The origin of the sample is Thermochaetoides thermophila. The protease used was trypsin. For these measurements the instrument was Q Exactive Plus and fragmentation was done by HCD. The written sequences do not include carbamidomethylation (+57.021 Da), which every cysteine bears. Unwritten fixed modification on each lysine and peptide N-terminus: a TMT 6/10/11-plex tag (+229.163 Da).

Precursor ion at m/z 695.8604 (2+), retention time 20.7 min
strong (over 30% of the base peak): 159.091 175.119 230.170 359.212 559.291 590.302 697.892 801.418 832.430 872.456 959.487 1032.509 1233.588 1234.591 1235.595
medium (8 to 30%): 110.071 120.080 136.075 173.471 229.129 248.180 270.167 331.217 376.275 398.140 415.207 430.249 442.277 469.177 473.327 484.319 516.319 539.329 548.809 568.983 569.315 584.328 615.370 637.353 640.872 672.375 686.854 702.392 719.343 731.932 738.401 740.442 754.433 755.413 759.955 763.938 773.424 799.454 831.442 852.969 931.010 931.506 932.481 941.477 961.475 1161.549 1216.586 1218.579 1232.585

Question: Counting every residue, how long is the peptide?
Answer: Peptide length = 10 residues.

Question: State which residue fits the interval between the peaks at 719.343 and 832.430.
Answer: Taking the difference yields 113.087, in agreement with leucine or isoleucine (L/I), residue mass 113.084.

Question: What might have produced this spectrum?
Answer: EAEIEASWAR (0.99)

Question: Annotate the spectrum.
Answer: immonium W = 159.091, y1 = 175.119, y2-NH3 = 229.129, intact tag = 230.170, a1 = 331.217, b1 = 359.212, y3-NH3 = 415.207, b2 = 430.249, b3 = 559.291, y5 = 590.302, b4 = 672.375, prec-H2O^2+ = 686.854, y6 = 719.343, a5 = 773.424, b5 = 801.418, y7 = 832.430, b6 = 872.456, b7-H2O = 941.477, b7 = 959.487, y8 = 961.475, y9 = 1032.509

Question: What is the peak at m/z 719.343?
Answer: The ion at m/z 719.343 is y6, corresponding to the last 6 residues (EASWAR), charge 1+.

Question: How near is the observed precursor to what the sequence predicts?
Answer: Calculated m/z: 695.8618; error: -2.1 ppm.

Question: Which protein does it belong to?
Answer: Uncharacterized protein (CTHT_0020530, G0S3C6, Chaetomium thermophilum), residues 328 to 337.